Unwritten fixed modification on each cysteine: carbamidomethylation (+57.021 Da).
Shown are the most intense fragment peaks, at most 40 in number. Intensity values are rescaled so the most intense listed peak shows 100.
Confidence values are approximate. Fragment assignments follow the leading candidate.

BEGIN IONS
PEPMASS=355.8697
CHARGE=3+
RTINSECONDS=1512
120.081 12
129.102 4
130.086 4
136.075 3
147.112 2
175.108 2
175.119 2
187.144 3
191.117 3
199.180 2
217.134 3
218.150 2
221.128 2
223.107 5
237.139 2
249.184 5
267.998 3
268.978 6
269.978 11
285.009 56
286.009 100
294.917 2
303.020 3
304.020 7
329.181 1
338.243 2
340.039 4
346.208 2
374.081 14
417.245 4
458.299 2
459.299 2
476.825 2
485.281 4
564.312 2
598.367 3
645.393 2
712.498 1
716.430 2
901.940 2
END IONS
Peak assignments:
F immonium 120.08
y1-H2O 129.10
y1-NH3 130.09
y1 147.11
a2 175.11
y5 645.39
y6 716.43
Peptide matches: {"TTFAEIQKK": 0.90}
Theoretical neutral mass: 1064.5866 Da | Precursor error: +0.6 ppm | Cleavages seen: 3 of 8 | Protein: Metallopeptidase (A0A0F7SSB4) | Residues: 276-284 | Taxon: Phaffia rhodozyma | Order not fixed by the main ion series: T1-F3, E5-K8

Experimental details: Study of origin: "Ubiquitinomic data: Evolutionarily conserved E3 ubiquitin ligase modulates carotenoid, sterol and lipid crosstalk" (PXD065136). The analysed material came from Phaffia rhodozyma. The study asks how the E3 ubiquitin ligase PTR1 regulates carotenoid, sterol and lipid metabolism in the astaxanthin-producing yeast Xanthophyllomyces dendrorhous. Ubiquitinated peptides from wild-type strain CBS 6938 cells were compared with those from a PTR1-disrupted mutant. Peptides were produced with trypsin as the protease. Peptides were fragmented with HCD and the spectra were recorded on Q Exactive HF-X.